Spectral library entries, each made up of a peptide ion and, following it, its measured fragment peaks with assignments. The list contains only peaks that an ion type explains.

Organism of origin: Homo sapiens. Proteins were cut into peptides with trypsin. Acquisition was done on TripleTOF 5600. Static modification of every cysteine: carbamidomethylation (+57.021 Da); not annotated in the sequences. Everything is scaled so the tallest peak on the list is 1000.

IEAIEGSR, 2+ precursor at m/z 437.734
86.10 ... 240 immonium L/I, 175.12 ... 57 y1+, 215.14 ... 275 a2+, 243.13 ... 297 b2+, 302.14 ... 39 y3-NH3+, 314.17 ... 65 b3+
319.17 ... 223 y3+, 427.26 ... 32 b4+, 428.72 ... 69 precursor-H2O++, 431.19 ... 26 y4-NH3+, 448.22 ... 140 y4+, 556.31 ... 23 b5+
561.30 ... 149 y5+, 632.33 ... 1000 y6+, 743.38 ... 47 y7-H2O+, 761.38 ... 459 y7+
Certainty: firm, 99%